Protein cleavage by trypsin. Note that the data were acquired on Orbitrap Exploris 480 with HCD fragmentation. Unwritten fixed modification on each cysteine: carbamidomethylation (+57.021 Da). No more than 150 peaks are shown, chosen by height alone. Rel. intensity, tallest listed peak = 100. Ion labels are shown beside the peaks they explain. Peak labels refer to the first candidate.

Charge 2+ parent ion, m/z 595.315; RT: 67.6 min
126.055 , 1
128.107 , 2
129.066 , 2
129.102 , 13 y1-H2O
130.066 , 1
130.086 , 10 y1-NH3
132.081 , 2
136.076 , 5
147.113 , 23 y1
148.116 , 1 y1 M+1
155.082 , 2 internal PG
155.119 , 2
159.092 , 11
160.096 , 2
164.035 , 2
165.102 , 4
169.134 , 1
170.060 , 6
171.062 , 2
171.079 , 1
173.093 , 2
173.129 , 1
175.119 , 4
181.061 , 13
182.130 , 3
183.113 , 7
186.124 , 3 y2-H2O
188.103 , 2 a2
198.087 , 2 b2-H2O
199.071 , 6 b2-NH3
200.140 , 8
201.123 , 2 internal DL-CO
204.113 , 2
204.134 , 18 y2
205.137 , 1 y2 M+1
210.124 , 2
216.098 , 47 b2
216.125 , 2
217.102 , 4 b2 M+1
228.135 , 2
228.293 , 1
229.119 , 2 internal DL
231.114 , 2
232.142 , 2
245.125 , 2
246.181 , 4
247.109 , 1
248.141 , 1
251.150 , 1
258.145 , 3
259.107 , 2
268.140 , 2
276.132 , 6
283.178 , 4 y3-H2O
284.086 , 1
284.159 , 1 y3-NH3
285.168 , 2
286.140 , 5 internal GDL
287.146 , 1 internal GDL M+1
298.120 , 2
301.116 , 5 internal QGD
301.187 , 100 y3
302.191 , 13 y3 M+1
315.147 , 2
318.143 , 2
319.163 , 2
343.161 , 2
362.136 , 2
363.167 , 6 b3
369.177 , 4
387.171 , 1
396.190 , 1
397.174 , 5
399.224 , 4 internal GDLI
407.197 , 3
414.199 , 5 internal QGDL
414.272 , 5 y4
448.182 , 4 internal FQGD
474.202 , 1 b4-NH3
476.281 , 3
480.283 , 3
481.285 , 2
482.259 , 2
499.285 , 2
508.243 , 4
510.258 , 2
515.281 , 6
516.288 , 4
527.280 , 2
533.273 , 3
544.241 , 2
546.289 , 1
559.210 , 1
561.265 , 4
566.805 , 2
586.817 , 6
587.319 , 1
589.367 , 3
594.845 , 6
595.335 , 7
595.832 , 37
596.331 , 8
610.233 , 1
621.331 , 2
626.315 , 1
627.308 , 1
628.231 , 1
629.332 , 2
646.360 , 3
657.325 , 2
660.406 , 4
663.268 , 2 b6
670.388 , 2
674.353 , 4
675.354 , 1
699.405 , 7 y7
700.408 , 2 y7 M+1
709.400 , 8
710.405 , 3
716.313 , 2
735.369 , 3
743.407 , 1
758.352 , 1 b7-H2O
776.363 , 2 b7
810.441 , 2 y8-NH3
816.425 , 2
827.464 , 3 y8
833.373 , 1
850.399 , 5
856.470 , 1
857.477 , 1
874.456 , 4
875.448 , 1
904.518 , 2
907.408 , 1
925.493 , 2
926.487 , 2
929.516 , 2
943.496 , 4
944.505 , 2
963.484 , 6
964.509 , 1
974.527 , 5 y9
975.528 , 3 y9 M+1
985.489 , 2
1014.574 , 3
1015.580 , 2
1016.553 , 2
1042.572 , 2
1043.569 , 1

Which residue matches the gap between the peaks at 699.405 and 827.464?
The residue matching the gap of 128.059 is glutamine (Q), residue mass 128.059.

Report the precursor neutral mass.
1188.615 Da, which is the difference m/z − 1.00728 multiplied by 2.

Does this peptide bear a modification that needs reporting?
No reportable modification.

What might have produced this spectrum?
#1 SQFQGDLIPGK (confidence 99%)
Apparently also in the isolation window: QVLDNLTMEK [z=2] - 228.135 = b2; 407.197 = y3; 508.243 = y4; 621.331 = y5; 735.369 = y6; 850.399 = y7; 963.484 = y8